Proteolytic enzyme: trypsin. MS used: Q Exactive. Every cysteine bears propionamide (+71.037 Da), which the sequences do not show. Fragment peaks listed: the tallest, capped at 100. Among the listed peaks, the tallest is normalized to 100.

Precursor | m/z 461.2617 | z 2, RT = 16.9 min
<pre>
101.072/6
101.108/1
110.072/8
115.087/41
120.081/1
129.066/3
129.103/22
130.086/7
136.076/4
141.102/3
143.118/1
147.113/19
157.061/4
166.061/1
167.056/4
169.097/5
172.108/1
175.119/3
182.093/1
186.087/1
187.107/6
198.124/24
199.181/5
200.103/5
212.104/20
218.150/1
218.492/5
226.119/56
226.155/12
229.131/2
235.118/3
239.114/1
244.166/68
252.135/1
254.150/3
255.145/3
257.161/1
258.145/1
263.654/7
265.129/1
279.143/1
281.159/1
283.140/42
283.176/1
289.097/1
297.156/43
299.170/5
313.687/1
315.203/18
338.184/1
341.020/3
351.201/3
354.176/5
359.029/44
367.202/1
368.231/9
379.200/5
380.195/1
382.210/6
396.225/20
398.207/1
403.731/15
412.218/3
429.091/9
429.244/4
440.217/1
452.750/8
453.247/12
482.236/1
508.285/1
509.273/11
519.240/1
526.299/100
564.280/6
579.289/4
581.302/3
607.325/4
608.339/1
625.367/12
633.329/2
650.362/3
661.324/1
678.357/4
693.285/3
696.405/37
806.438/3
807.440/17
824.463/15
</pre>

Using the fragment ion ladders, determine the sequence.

The precursor at m/z 461.2617 with charge 2+ has a neutral mass of 920.509 Da.

For the y series, read from the C-terminus and start from water plus a proton (19.018):
y1 147.113: +128.095 = K
y2 244.166: +97.053 = P
y3 315.203: +71.037 = A
y4 429.244: +114.041 = N
y5 526.299: +97.055 = P
y6 625.367: +99.068 = V
y7 696.405: +71.038 = A
y8 824.463: +128.058 = Q
Step from the last y ion to MH+: 97.05 = P

From the N-terminus, the b series, with one proton (1.007) as its origin:
b2 226.119: +225.112 = a gap, perhaps P + Q
b3 297.156: +71.037 = A
b4 396.225: +99.069 = V
b6 607.325: +211.100 = a gap, perhaps N + P
b7 678.357: +71.032 = A
Whole peptide (MH+, less water) minus the last b ion: 225.15 = a gap, perhaps K + P

Spectrum assigned to PQAVPNAPK (calc. 920.508 Da).

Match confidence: very strong
Explained peaks:
immonium Q: 101.07
immonium K: 101.11
y1-H2O: 129.10
y1-NH3: 130.09
internal AP-CO: 141.10
y1: 147.11
internal AP: 169.10
internal QA-CO: 172.11
internal NA: 186.09
a2: 198.12
internal QA: 200.10
internal PN: 212.10
b2: 226.12
y2-H2O: 226.16
y2: 244.17
y5(2+): 263.65
b3-H2O: 279.14
internal PNA: 283.14
b3: 297.16
internal QAV: 299.17
y3: 315.20
a4: 368.23
b4-NH3: 379.20
internal PNAP: 380.20
internal AVPN: 382.21
b4: 396.23
y4-NH3: 412.22
y4: 429.24
precursor-NH3(2+): 452.75
y5-NH3: 509.27
y5: 526.30
b6: 607.33
y6-NH3: 608.34
y6: 625.37
a7: 650.36
b7: 678.36
y7: 696.41
y8-NH3: 807.44
y8: 824.46